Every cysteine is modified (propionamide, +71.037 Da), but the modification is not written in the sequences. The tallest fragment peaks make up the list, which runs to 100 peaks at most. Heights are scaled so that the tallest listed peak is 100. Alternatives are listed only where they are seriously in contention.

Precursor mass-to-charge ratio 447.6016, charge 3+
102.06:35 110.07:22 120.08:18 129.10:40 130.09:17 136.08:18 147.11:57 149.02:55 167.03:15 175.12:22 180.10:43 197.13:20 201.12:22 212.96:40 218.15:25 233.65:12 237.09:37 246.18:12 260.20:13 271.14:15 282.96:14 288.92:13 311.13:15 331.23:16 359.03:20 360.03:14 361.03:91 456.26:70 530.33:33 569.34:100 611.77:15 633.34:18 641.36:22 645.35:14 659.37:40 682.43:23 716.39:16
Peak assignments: 147.11 = y1 +K | 260.20 = y2 +L | 331.23 = y3 +A | 530.33 = y5 +AQ | 659.37 = y6 +E | 456.26 = b4 | 569.34 = b5 +L | 682.43 = b6 +L | 129.10 = y1-H2O | 130.09 = y1-NH3 | 641.36 = y6-H2O | 271.14 = int AQA | 102.06 = imm. E
Candidate peptides:
#1 LRADLLEAQALK (prob. 99%)
Mass error: +0.5 ppm | Matched intensity: 45% | Backbone bonds with an ion: 7 of 11 | Protein: Malonyl-CoA decarboxylase, mitochondrial (MLYCD, A5PJC5) | Organism: Bos taurus | Measured neutral mass: 1339.783 Da

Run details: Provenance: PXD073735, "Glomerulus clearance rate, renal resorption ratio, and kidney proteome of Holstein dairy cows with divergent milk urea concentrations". Sampled organism(s): Bos taurus. Sample details: strain: German Holstein; material: kidney cortex and medulla; medium: total mixed ration, 15% crude protein. Protease for the digest: trypsin. For these measurements the instrument was Q Exactive HF.